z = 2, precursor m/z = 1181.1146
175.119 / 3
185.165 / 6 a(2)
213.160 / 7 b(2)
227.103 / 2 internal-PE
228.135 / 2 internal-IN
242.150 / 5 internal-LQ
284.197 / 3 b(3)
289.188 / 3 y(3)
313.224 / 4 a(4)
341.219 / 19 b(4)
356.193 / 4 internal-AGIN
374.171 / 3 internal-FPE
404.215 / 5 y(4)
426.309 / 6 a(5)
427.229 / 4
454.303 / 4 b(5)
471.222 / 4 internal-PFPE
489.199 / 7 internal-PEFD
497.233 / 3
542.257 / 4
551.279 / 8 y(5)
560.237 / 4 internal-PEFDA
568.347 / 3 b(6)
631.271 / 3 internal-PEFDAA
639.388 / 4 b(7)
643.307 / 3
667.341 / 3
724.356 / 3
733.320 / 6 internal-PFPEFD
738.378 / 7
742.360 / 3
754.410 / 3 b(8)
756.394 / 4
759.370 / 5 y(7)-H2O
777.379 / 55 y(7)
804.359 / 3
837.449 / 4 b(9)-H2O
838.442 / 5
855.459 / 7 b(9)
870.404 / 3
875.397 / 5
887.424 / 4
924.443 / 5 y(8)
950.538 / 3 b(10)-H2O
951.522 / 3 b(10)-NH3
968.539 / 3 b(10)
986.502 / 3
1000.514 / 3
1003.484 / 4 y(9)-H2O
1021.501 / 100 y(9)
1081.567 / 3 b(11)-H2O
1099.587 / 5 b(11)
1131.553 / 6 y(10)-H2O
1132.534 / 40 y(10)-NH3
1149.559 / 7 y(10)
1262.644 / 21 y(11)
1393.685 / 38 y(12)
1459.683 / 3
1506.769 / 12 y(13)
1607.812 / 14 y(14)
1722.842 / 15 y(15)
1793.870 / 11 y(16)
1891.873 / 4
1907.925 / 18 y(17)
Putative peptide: VIAGINADTIMLQPFPEFDAAK [very high, 99%]
Modified residues: none; Calculated mass: 2360.2086 Da; Bonds covered: 17 of 21; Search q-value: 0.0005; From protein: Valine--tRNA ligase (valS, A0A2T4XVF7); Location: 767-788; Taxon: Enterobacter cloacae; Precursor neutral mass: 2360.215 Da

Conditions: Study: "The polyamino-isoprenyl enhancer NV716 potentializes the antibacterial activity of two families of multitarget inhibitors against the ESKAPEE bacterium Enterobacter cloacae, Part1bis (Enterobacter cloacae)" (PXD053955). The origin of the sample is Enterobacter cloacae. Recorded for this sample: strain: ATCC 23355; material: cell lysate; extract: streptavidin enrichment of click-labelled proteins. Peptides were generated by digestion with trypsin. These spectra were measured on Q Exactive Plus. Peaks come from MaxQuant's processed lists, in which most multiply charged fragments are given as 1+.